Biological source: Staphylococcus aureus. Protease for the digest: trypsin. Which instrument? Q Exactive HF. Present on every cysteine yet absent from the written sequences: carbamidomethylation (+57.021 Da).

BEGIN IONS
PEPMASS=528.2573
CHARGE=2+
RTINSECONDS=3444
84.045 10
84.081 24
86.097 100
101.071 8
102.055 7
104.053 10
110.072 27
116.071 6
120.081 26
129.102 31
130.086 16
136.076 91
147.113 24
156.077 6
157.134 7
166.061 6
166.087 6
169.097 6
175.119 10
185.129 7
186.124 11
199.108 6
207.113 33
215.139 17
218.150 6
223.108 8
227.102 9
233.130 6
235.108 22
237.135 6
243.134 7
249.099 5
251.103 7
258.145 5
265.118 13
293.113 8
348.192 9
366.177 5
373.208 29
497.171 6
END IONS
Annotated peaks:
  86.097 Imm-L/I
  136.076 Imm-Y
  129.102 y1-H2O
  147.113 y1
  84.081 Imm-K-NH3
  215.139 a2
  130.086 y1-NH3
  104.053 Imm-M
  84.045 Imm-E-H2O
  223.108 internal SY-CO
  251.103 internal SY
  102.055 Imm-E
  243.134 b2
  497.171 internal SYMD
  218.150 y2
Peptide: IESYMDVAK
Estimated confidence: 90%
Could also be: nothing close
PTMs: none
Intensity explained: 56%
Observed mass: 1054.500 Da